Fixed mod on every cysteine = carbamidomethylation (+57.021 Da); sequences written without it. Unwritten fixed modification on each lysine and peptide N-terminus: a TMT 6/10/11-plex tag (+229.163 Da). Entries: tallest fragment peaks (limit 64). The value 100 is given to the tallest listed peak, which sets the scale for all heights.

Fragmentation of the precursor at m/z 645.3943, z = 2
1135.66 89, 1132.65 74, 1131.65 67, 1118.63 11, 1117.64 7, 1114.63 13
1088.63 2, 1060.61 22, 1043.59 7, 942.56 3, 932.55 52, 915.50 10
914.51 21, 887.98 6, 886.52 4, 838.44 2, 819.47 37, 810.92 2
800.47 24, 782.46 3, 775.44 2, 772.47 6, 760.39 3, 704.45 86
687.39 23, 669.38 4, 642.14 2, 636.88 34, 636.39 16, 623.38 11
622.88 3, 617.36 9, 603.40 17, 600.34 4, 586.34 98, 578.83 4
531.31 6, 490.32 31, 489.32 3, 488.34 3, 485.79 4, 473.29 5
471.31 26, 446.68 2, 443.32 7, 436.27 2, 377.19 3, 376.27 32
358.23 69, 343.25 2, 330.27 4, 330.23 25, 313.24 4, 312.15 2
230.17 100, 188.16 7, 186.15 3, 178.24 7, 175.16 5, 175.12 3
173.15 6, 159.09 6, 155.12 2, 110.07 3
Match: QLDTLNK (confidence 0.99)
Calculated mass: 1288.7756 Da; Measured neutral mass: 1288.774 Da; Order taken from the database: none
Fragment matches:
1135.66 89 (unassigned), 1132.65 74 (unassigned), 1131.65 67 (unassigned), 1118.63 11 (unassigned), 1117.64 7 (unassigned), 1114.63 13 (unassigned)
1088.63 2 (unassigned), 1060.61 22 (unassigned), 1043.59 7 (unassigned), 942.56 3 (unassigned), 932.55 52 (y6), 915.50 10 (unassigned)
914.51 21 (b6), 887.98 6 (unassigned), 886.52 4 (a6), 838.44 2 (unassigned), 819.47 37 (y5), 810.92 2 (unassigned)
800.47 24 (b5), 782.46 3 (b5-H2O), 775.44 2 (unassigned), 772.47 6 (a5), 760.39 3 (unassigned), 704.45 86 (y4)
687.39 23 (b4), 669.38 4 (b4-H2O), 642.14 2 (unassigned), 636.88 34 (p-NH3++), 636.39 16 (p-H2O++), 623.38 11 (unassigned)
622.88 3 (unassigned), 617.36 9 (unassigned), 603.40 17 (y3), 600.34 4 (unassigned), 586.34 98 (b3), 578.83 4 (unassigned)
531.31 6 (unassigned), 490.32 31 (y2), 489.32 3 (unassigned), 488.34 3 (unassigned), 485.79 4 (unassigned), 473.29 5 (y2-NH3)
471.31 26 (b2), 446.68 2 (unassigned), 443.32 7 (a2), 436.27 2 (unassigned), 377.19 3 (unassigned), 376.27 32 (y1)
358.23 69 (b1), 343.25 2 (unassigned), 330.27 4 (unassigned), 330.23 25 (a1), 313.24 4 (unassigned), 312.15 2 (unassigned)
230.17 100 (whole tag), 188.16 7 (unassigned), 186.15 3 (unassigned), 178.24 7 (unassigned), 175.16 5 (unassigned), 175.12 3 (unassigned)
173.15 6 (unassigned), 159.09 6 (unassigned), 155.12 2 (unassigned), 110.07 3 (unassigned)

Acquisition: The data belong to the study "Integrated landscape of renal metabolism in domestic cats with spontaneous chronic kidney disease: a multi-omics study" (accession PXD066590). Species sampled: Felis catus. Conditions of this sample: material: kidney cortex. Enzyme used for proteolysis: trypsin. Instrument = Orbitrap Fusion Lumos.